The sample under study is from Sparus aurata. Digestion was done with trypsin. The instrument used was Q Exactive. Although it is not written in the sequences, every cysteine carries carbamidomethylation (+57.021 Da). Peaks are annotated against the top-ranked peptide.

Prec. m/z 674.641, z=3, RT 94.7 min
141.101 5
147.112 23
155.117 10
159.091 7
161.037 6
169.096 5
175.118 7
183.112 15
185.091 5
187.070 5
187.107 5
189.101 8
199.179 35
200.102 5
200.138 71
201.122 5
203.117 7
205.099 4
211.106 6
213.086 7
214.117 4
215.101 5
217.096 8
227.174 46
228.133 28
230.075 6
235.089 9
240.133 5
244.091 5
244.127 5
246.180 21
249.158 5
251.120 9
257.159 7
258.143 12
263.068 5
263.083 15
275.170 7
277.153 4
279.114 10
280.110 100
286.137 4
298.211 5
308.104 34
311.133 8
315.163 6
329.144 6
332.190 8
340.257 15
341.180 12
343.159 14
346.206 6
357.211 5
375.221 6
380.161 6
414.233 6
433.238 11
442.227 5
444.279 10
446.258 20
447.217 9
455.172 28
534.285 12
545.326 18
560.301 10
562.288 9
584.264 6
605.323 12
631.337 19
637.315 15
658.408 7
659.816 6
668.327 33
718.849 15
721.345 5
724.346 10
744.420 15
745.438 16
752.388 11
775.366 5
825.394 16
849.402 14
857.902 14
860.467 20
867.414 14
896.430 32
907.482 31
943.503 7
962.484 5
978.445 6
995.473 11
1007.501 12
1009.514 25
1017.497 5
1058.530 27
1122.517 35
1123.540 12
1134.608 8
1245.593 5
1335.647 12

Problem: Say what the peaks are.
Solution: 147.112 y1; 257.159 y2-H2O; 258.143 y2-NH3; 275.170 y2; 280.110 a2; 308.104 b2; 341.180 int(PDK); 346.206 y3; 380.161 int(FMT); 433.238 y4; 442.227 int(TPDK); 455.172 b3; 534.285 y5; 562.288 y10²⁺; 584.264 int(PDKQD); 605.323 y6; 659.816 y12-NH3²⁺; 668.327 y12²⁺; 718.849 y13²⁺; 752.388 y7; 775.366 y14-H2O²⁺; 849.402 y8-H2O; 857.902 y15²⁺; 867.414 y8; 978.445 y9-NH3; 995.473 y9; 1335.647 y12

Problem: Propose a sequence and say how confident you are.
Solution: CFFMTPDKQDFATSAQK
Confidence in the match: 0.99
Probable co-eluting peptide: NLDM[Oxidation]DSIVAEVK, 2+, precursor 675.33. Ions: 228.133 b2; 246.180 y2; 343.159 b3; 375.221 y3; 446.258 y4; 545.326 y5; 658.408 y6; 745.438 y7; 860.467 y8; 1007.501 y9